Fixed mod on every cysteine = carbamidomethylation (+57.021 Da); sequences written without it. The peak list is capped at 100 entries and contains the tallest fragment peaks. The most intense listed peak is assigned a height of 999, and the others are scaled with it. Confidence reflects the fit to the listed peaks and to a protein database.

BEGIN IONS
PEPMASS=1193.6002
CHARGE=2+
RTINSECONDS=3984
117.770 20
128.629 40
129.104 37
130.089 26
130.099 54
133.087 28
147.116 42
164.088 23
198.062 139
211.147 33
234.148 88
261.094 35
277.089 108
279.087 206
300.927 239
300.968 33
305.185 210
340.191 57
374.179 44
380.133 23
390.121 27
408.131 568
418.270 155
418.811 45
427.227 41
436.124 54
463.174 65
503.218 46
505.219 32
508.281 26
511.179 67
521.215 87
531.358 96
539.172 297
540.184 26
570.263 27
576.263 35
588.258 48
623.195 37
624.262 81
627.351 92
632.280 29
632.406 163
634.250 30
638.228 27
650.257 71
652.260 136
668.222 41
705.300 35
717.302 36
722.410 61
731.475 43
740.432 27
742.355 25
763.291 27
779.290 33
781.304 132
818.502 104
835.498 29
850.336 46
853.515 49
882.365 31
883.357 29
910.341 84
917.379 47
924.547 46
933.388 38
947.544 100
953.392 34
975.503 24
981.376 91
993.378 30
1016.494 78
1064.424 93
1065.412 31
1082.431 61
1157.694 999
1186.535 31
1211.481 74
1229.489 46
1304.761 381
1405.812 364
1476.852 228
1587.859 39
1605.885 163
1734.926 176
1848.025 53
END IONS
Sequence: M[+15.9949]MEMLEEATFPIESVTLLASK 0.80 / MM[+15.9949]EMLEEATFPIESVTLLASK 0.20
The peaks do not settle the modification site.
Source protein: Aspartate-semialdehyde dehydrogenase (asd, A0AAW8R7L7); Position in protein: 19-39
Peaks accounted for (top candidate): y11 (1157.694) | b3 (408.131) | y12 (1304.761) | y13 (1405.812) | b4 (539.172) | y14 (1476.852) | y3 (305.185) | b2 (279.087) | y16 (1734.926) | y6 (632.406) | y15 (1605.885) | y4 (418.270) | b5 (652.260) | b6 (781.304) | y8 (818.502) | y9 (947.544) | y5 (531.358) | b9-H2O (1064.424) | b8 (981.376) | y2 (234.148) | b7 (910.341) | a5 (624.262) | b10-H2O (1211.481) | a4 (511.179) | b9 (1082.431) | int. PIE (340.191) | y17 (1848.025) | b5-CH4SO (588.258) | b10 (1229.489) | int. EML (374.179) | y7 (731.475) | y1 (147.116) | int. PIES (427.227) | y1-H2O (129.104) | b6-CH4SO (717.302) | int. ME (261.094) | a8 (953.392) | int. PI (211.147) | int. MEML (505.219) | b5-H2O (634.250) | b3-H2O (390.121) | b6-H2O (763.291) | y1-NH3 (130.089) | a3 (380.133)

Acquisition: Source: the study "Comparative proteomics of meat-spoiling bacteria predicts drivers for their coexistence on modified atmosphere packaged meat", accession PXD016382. Recorded for this sample: material: bacterial cells; medium: meat simulation medium; time: exponential growth phase. Proteins were subjected to digestion with trypsin. Precursors were fragmented using HCD; instrument: Q Exactive HF-X.